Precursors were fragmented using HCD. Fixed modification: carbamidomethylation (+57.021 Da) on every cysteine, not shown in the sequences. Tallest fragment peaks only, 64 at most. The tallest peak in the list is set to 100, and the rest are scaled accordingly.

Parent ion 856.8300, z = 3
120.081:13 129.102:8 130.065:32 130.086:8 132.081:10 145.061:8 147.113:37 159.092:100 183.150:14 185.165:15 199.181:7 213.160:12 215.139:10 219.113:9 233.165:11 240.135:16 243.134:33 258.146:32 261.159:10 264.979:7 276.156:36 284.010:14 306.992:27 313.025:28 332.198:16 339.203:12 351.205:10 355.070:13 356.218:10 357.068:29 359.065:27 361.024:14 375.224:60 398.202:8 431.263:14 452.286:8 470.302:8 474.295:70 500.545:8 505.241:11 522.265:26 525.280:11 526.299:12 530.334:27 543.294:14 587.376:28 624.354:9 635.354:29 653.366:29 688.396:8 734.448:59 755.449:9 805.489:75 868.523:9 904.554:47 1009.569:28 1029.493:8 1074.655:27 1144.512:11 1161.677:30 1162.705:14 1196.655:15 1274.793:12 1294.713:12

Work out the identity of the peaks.
159.092 [imm(W)], 805.489 [y7], 474.295 [y4], 375.224 [y3], 734.448 [y6], 904.554 [y8], 147.113 [y1], 276.156 [y2], 258.146 [y2-H2O], 1161.677 [y11], 653.366 [b7], 635.354 [b7-H2O], 587.376 [y5], 1009.569 [b11], 1074.655 [y10], 522.265 [b6-H2O], 332.198 [int(AFL)], 185.165 [int(VL-CO)], 431.263 [int(IVAF)], 120.081 [imm(F)], 1294.713 [b13], 213.160 [int(VL)], 1274.793 [y12], 233.165 [int(FL-CO)], 261.159 [int(FL)], 219.113 [int(AF)], 145.061 [b2], 130.086 [y1-NH3], 129.102 [y1-H2O]

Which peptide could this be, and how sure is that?
SGQGPILSVGLWVLSGIVAFLVVEK
Probability: 99%